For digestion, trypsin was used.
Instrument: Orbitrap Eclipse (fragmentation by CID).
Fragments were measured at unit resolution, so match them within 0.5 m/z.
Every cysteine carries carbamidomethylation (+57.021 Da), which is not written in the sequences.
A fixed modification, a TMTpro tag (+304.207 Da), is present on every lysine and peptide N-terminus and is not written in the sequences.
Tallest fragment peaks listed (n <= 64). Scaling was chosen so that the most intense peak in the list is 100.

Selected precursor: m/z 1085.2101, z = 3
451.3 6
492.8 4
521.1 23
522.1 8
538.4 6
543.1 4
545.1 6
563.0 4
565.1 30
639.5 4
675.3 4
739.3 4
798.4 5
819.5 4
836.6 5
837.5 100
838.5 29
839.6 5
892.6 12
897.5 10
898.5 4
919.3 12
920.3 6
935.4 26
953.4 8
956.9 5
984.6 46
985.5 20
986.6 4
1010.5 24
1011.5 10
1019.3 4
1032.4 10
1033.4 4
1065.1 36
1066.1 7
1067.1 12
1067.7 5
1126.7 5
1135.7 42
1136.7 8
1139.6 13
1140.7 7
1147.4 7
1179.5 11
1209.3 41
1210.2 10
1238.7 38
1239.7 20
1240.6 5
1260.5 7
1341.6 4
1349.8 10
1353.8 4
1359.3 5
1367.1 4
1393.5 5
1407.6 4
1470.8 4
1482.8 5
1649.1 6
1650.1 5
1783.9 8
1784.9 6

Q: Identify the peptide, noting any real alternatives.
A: NYSEVIEVDESDVEEDIFPTTSK (0.99)

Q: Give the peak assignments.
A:
mz,ion
451.3,y1
492.8,y6^2
538.4,y2
639.5,y3
798.4,b4
819.5,y5-H2O
837.5,y5
838.5,y5 iso1
892.6,b13^2
897.5,b5
898.5,b5 iso1
956.9,b14^2
984.6,y6
985.5,y6 iso1
1010.5,b6
1011.5,b6 iso1
1126.7,b17-H2O^2
1135.7,b17^2
1139.6,b7
1140.7,b7 iso1
1179.5,y18^2
1209.3,b18^2
1238.7,b8
1239.7,b8 iso1
1341.6,y9
1349.8,b21-H2O^2
1353.8,b9
1470.8,y10
1482.8,b10
1783.9,b13
1784.9,b13 iso1

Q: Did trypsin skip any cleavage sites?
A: Zero missed sites.

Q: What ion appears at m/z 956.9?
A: The ion b14^2 gives the peak at m/z 956.9; it corresponds to the first 14 residues (NYSEVIEVDESDVE), charge 2+.